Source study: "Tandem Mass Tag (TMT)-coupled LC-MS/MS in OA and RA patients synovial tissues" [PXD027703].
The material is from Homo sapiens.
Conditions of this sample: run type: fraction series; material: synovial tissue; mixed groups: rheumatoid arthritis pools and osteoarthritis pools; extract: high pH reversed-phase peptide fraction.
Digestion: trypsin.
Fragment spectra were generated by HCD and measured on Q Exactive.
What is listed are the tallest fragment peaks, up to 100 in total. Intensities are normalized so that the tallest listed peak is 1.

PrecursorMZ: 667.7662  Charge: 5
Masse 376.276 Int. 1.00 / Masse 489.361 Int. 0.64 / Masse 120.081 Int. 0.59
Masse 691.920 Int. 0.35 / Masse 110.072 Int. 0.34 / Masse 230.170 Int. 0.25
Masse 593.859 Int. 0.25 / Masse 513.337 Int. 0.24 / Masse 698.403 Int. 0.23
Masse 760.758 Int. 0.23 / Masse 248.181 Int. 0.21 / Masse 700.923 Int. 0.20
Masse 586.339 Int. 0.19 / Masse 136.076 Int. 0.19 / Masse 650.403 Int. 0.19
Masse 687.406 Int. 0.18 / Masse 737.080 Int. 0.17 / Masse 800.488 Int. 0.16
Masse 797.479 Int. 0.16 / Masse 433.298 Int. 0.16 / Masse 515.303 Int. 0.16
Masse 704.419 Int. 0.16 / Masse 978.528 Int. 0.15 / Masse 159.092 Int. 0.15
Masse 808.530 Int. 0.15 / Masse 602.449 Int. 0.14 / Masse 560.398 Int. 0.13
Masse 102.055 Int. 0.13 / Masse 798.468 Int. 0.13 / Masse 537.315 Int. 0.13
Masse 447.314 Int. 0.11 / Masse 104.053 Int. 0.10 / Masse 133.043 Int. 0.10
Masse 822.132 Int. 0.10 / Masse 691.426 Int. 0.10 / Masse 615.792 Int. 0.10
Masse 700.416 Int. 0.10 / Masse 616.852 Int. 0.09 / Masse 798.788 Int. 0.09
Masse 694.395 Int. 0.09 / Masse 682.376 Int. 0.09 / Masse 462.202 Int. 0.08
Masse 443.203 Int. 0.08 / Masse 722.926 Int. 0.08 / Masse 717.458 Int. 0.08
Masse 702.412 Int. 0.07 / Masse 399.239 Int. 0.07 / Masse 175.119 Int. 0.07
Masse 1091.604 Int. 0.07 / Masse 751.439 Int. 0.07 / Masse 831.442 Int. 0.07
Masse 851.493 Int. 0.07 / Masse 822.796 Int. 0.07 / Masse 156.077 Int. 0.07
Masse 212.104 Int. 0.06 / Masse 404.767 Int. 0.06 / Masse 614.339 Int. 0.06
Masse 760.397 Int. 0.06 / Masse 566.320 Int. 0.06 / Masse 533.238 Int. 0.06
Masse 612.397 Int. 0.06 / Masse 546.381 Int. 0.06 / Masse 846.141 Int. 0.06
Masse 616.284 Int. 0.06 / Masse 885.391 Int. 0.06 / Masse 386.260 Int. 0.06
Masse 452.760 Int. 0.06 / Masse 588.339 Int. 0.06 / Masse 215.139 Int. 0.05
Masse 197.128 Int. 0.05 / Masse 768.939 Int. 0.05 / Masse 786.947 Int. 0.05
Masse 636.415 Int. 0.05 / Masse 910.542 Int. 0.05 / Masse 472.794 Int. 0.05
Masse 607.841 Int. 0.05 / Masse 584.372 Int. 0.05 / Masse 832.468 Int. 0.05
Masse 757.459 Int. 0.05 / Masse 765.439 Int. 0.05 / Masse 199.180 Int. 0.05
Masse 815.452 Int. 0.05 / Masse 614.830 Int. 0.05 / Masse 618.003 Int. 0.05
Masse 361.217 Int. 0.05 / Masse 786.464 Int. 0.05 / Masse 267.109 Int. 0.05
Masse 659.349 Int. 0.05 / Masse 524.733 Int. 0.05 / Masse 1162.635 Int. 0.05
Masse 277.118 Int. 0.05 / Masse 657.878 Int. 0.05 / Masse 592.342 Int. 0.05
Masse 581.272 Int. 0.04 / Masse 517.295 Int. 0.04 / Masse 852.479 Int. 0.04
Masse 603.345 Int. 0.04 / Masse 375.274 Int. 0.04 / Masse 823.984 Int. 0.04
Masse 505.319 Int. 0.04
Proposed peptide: [+229.1629]-K[+229.1629]IEDELITFVC[+57.0215]ETASATC[+57.0215]PVVHK[+229.1629]
Probability correct: 0.99
Other candidates: none
PTMs: a TMT 6/10/11-plex tag on the N-terminus, a TMT 6/10/11-plex tag on K1, carbamidomethylation on C11, carbamidomethylation on C18 and a TMT 6/10/11-plex tag on K23; Chemical formula: C139[13C]12H247N32[15N]3O44S2; Theoretical neutral mass: 3333.7921 Da; Precursor mass error: +0.7 ppm; Explained intensity: 36%; Cleavages seen: 11 of 22; From protein: Collagen alpha-1(XIV) chain (COL14A1, Q05707); Protein's organism: Homo sapiens; Observed mass: 3333.795 Da
Marked peaks: y1 = 376.276 | F immonium = 120.081 | b8-H2O++ = 691.920 | H immonium = 110.072 | cleaved tag = 230.170 | b6++ = 593.859 | y2 = 513.337 | b8++ = 700.923 | b7++ = 650.403 | y5 = 808.530 | E immonium = 102.055 | b5++ = 537.315 | C(cam) immonium = 133.043 | y5++ = 404.767 | y9++ = 614.339 | y3 = 612.397 | b4++ = 472.794 | b10++ = 823.984